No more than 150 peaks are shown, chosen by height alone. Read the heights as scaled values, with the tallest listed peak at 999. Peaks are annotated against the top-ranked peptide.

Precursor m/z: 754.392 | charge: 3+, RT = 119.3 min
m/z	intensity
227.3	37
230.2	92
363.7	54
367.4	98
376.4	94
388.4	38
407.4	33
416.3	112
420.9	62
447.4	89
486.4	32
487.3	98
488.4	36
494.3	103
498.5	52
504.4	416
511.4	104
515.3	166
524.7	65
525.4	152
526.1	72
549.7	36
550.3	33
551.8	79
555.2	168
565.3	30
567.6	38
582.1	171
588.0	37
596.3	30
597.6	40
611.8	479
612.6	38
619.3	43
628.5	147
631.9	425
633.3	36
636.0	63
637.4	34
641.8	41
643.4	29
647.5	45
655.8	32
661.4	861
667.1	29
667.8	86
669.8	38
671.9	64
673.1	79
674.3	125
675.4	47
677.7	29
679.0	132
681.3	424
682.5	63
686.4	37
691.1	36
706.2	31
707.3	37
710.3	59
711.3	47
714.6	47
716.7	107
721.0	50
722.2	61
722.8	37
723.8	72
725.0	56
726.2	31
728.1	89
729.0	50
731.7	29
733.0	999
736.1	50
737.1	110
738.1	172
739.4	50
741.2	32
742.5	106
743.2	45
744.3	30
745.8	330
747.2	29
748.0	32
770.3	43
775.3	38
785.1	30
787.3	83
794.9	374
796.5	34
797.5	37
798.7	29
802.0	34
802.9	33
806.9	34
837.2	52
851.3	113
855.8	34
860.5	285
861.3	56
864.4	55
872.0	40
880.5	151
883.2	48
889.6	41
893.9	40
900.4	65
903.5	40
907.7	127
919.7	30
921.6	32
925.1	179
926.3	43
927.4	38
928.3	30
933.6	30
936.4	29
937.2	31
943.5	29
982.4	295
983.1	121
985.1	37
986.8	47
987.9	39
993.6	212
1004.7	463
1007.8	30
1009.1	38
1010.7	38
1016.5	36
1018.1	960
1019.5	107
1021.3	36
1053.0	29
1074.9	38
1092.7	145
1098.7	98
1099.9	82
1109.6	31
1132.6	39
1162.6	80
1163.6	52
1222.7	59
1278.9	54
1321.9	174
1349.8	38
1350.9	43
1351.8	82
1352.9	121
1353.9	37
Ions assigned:
- 227.3: b2
- 494.3: y6^2
- 631.9: y8^2
- 681.3: y9^2
- 716.7: y16^3
- 738.1: y10^2
- 787.3: b7
- 794.9: y11^2
- 860.5: y12^2
- 900.4: b8
- 925.1: y13^2
- 1018.1: y15^2
Peptide: LLADEMNLVC[+57.0215]DFNPK[+229.1629]PR [high]
Calculated mass: 2260.1547 Da | Matched intensity: 21% | Bonds covered: 9 of 16 | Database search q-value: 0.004 | Source protein: Glutamine synthetase (PAPYR_6825, A0ABQ8UJ02) | Protein's organism: Paratrimastix pyriformis | Measured neutral mass: 2260.154 Da | Order not fixed by the main ion series: A3-D4, C10-D11, F12-R17

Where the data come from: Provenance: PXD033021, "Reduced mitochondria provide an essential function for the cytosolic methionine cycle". The sample was sourced from Paratrimastix pyriformis. Sample conditions: material: cells; tmt channels: differential centrifugation subcellular fractions (LOPIT). The proteins were cleaved with trypsin. MS instrument: Orbitrap Fusion | fragmentation: CID. Fragment masses are of low resolution, good to about 0.5 m/z.